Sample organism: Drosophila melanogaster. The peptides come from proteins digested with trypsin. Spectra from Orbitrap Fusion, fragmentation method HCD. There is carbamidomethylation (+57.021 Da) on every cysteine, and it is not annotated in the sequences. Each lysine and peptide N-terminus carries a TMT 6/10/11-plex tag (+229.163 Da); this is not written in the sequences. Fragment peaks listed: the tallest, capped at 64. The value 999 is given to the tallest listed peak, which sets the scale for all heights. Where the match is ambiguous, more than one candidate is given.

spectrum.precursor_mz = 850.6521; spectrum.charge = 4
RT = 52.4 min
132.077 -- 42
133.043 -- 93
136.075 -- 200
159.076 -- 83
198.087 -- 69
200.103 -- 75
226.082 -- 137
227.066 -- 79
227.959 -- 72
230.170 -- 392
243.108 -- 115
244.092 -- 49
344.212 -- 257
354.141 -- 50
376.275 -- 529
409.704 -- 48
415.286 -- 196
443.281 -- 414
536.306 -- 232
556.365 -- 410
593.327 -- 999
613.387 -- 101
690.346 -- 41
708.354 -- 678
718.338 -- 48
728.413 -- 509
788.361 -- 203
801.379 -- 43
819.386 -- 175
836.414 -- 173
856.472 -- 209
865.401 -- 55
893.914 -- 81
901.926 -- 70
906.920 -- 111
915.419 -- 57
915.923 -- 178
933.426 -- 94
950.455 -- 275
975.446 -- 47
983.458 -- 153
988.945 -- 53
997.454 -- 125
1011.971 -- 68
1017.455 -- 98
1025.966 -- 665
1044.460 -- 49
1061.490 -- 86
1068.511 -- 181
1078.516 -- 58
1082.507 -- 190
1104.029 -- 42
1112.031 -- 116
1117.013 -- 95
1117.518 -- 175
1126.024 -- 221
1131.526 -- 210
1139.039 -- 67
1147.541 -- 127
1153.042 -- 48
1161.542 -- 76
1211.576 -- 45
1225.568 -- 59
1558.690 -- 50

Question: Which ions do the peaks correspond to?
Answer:
* 376.275 = y1 +K
* 536.306 = y2 +C
* 593.327 = y3 +G
* 708.354 = y4 +D
* 836.414 = y5 +Q
* 950.455 = y6 +N
* 1078.516 = y7 +Q
* 344.212 = b1 +N
* 443.281 = b2 +V
* 556.365 = b3 +I
* 613.387 = b4 +G
* 728.413 = b5 +D
* 856.472 = b6 +Q
* 1131.526 = b8 +CD
* 788.361 = b11++ +QCR
* 865.401 = b13++ +PG
* 915.923 = b14++ +T
* 997.454 = b15++ +Y
* 1025.966 = b16++ +G
* 1082.507 = b17++ +L
* 1126.024 = b18++ +S
* 1161.542 = b19++ +A
* 1225.568 = b20++ +Q
* 690.346 = y4-H2O
* 819.386 = y5-NH3
* 409.704 = y5-H2O++
* 933.426 = y6-NH3
* 1061.490 = y7-NH3
* 1558.690 = b11-NH3
* 906.920 = b14-H2O++
* 988.945 = b15-NH3++
* 1017.455 = b16-NH3++
* 1117.013 = b18-H2O++
* 1117.518 = b18-NH3++
* 415.286 = a2
* 159.076 = int GT
* 200.103 = int AQ
* 243.108 = int QN
* 244.092 = int DQ
* 133.043 = imm C(cam)
* 136.075 = imm Y
* 230.170 = whole tag

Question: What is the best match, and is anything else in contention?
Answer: NVIGDQCDQCRPGTYGLSAQNQDGCK
Chance of being right: 0.99
Other candidates: none in contention

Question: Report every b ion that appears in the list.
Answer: b1, b2, b3, b4, b5, b6, b8, b11, b13, b14, b15, b16, b17, b18, b19 and b20.

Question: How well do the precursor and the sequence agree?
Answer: The error is -0.4 ppm relative to the theoretical m/z of 850.6525.

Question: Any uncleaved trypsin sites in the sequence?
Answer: No, none.